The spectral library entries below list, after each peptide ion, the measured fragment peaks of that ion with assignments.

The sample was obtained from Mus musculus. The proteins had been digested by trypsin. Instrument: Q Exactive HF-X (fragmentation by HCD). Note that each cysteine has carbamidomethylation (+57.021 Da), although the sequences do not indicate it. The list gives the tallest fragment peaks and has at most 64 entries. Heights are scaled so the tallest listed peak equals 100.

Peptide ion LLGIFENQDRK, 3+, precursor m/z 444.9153
120.081 , 78 (immonium F);
129.102 , 13 (y1-H2O);
130.087 , 5 (y1-NH3);
136.076 , 5;
141.066 , 13;
143.118 , 57;
147.113 , 11 (y1);
157.133 , 7;
158.093 , 6;
159.076 , 10;
159.092 , 5;
171.113 , 24;
175.119 , 27;
185.166 , 18;
187.072 , 13;
187.144 , 27;
197.128 , 6;
199.181 , 56 (a2);
201.124 , 6;
215.139 , 9;
216.698 , 7;
227.176 , 11 (b2);
232.141 , 70;
235.108 , 7;
242.150 , 5;
249.124 , 6;
277.118 , 8;
284.197 , 6 (b3);
303.215 , 13 (y2);
303.923 , 7;
323.705 , 7;
347.168 , 21;
381.214 , 6;
416.254 , 11;
421.927 , 100;
448.216 , 84;
460.273 , 20;
468.732 , 39 (y7²⁺);
497.967 , 7;
504.292 , 6;
525.270 , 6 (y8²⁺);
545.342 , 7;
546.301 , 6 (y4);
547.343 , 17;
548.332 , 9;
553.784 , 45 (y9²⁺);
561.300 , 83;
575.331 , 69;
610.326 , 15 (y10²⁺);
623.382 , 29;
625.341 , 9;
630.366 , 8;
632.386 , 6;
646.407 , 37;
660.361 , 46;
661.372 , 11;
674.399 , 99;
680.897 , 9;
717.453 , 14;
740.364 , 6;
745.474 , 19;
773.469 , 43;
789.385 , 20 (y6);
936.458 , 24 (y7)
Certainty: very strong, 99%

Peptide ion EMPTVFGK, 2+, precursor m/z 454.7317
101.072 , 13;
102.055 , 6 (a1);
104.053 , 8 (immonium M);
110.072 , 30;
120.081 , 8 (immonium F);
127.087 , 7;
128.107 , 7;
129.103 , 28 (y1-H2O);
130.087 , 8 (y1-NH3);
147.113 , 15 (y1);
159.092 , 7;
167.082 , 67;
169.134 , 26;
171.113 , 12;
173.129 , 100;
175.091 , 4;
175.119 , 7;
181.097 , 11;
185.092 , 57;
186.124 , 4 (y2-H2O);
199.108 , 15;
201.124 , 18;
204.135 , 22 (y2);
215.085 , 13;
217.137 , 20;
233.096 , 61 (a2);
243.081 , 7 (b2-H2O);
261.091 , 7 (b2);
267.109 , 10;
269.107 , 5;
280.166 , 10 (int. PTV-H2O);
298.178 , 12 (int. PTV);
318.125 , 5;
322.134 , 5;
324.690 , 96 (y6²⁺);
331.143 , 5;
333.192 , 11 (y3-H2O);
335.150 , 4;
340.144 , 11;
351.203 , 45 (y3);
417.250 , 7;
423.172 , 6;
436.336 , 7;
445.244 , 8 (int. PTVF);
448.234 , 6;
450.272 , 24 (y4);
469.186 , 7;
480.740 , 32;
484.256 , 4;
520.279 , 4;
535.270 , 6;
551.320 , 32 (y5);
561.305 , 7;
581.779 , 9;
595.304 , 16;
630.367 , 6 (y6-H2O);
645.315 , 4;
646.305 , 9;
648.373 , 86 (y6);
663.330 , 9;
694.371 , 22;
709.350 , 6;
794.367 , 8;
823.414 , 28
Certainty: very strong, 99%